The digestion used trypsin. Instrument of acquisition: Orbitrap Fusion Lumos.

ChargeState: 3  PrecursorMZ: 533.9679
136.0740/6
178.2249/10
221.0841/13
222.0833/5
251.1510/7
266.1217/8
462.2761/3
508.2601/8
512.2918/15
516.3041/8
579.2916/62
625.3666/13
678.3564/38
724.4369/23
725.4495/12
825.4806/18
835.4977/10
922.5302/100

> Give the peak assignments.
y4+ = 512.2918, y5+ = 625.3666, y6+ = 724.4369, y7+ = 825.4806, y8+ = 922.5302, b2+ = 266.1217, b4+ = 508.2601, b5+ = 579.2916, b6+ = 678.3564

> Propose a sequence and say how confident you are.
HQIEAVPTVIFFAK
Confidence in the match: near certain
Not ruled out: none

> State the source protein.
LD40224p (Grx3, Q9VJZ6), residues 69 to 82.

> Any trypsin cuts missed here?
The peptide contains none.

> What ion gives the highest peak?
m/z 922.5302 is due to y8+, that is, the last 8 residues (PTVIFFAK), charge 1+.

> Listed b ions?
b2, b4, b5 and b6.